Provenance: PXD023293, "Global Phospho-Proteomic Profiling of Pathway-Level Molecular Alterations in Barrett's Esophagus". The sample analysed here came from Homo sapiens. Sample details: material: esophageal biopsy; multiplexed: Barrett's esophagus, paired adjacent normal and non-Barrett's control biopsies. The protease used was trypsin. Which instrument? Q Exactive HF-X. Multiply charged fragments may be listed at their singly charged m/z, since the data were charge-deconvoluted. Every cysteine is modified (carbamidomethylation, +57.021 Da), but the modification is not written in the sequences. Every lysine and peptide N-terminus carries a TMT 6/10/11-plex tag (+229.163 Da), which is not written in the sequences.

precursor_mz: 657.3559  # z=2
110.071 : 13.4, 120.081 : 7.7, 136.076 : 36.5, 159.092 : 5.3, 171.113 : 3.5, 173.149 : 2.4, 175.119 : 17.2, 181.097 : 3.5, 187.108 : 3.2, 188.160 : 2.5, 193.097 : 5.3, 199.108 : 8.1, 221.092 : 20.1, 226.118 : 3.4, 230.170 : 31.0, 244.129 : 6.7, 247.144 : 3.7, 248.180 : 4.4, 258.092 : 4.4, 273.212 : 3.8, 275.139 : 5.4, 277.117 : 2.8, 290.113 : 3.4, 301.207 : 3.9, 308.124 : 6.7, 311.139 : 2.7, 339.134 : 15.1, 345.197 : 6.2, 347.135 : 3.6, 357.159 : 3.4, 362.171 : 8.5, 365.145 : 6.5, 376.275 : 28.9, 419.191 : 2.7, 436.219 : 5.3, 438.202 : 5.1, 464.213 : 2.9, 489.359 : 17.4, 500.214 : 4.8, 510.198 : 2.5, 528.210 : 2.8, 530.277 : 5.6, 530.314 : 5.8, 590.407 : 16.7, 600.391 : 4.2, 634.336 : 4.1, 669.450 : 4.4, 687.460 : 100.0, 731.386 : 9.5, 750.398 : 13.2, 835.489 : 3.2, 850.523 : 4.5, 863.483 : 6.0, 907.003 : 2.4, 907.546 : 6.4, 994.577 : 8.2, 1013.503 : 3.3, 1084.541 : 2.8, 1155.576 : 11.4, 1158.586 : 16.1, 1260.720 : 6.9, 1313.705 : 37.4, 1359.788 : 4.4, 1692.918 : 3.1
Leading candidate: ATQYGIFER
Certainty: near certain, 98%
Modifications: only the fixed ones | Elemental formula: C57[13C]4H93N14[15N]O17 | Monoisotopic mass: 1312.6978 Da | Error: -0.5 ppm | Cleavages seen: 5 of 8 | Species: Homo sapiens | Measured neutral mass: 1312.697 Da | Order taken from the database: T2-Q3, Y4-G5, F7-E8
What each peak is: 120.081: immonium F | 136.076: immonium Y | 175.119: y1+ | 230.170: whole tag | 273.212: a1+ | 301.207: b1+ | 530.314: b3+ | 750.398: b5+ | 835.489: a6+ | 863.483: b6+ | 1013.503: y8+ | 1313.705: precursor+